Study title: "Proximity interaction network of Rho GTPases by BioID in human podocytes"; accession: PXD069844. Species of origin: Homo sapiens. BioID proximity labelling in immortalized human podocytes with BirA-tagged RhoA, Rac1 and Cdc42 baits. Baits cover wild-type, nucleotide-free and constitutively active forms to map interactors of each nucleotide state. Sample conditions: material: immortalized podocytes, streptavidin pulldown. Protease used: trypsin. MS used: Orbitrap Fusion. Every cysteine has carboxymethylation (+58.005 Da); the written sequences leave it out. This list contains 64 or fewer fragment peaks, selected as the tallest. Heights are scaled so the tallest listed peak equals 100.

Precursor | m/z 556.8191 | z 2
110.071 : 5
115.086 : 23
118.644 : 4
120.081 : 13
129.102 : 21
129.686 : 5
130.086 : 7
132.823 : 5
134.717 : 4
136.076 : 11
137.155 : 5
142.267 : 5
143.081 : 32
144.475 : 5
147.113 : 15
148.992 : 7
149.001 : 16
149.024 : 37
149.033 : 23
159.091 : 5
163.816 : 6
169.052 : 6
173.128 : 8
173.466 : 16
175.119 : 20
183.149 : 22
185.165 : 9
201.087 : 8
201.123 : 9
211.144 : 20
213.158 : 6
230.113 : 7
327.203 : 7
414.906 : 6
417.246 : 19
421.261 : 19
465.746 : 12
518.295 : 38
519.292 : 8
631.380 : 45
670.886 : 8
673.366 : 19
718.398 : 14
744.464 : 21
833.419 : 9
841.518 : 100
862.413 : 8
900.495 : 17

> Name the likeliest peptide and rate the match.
{"AAEPLLTLER": "almost certain, 99%"}

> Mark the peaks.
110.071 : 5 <?>
115.086 : 23 <a2>
118.644 : 4 <?>
120.081 : 13 <?>
129.102 : 21 <?>
129.686 : 5 <?>
130.086 : 7 <?>
132.823 : 5 <?>
134.717 : 4 <?>
136.076 : 11 <?>
137.155 : 5 <?>
142.267 : 5 <?>
143.081 : 32 <b2>
144.475 : 5 <?>
147.113 : 15 <?>
148.992 : 7 <?>
149.001 : 16 <?>
149.024 : 37 <?>
149.033 : 23 <?>
159.091 : 5 <?>
163.816 : 6 <?>
169.052 : 6 <?>
173.128 : 8 <?>
173.466 : 16 <?>
175.119 : 20 <y1>
183.149 : 22 <int. PL-CO>
185.165 : 9 <?>
201.087 : 8 <int. AE>
201.123 : 9 <?>
211.144 : 20 <int. PL>
213.158 : 6 <?>
230.113 : 7 <?>
327.203 : 7 <?>
414.906 : 6 <?>
417.246 : 19 <y3>
421.261 : 19 <y7²⁺>
465.746 : 12 <?>
518.295 : 38 <y4>
519.292 : 8 <?>
631.380 : 45 <y5>
670.886 : 8 <?>
673.366 : 19 <?>
718.398 : 14 <?>
744.464 : 21 <y6>
833.419 : 9 <?>
841.518 : 100 <y7>
862.413 : 8 <?>
900.495 : 17 <?>

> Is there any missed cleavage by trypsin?
It has none.

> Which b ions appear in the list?
b2.

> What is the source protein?
Ribosome quality control complex subunit NEMF (NEMF, O60524), residues 160 to 169.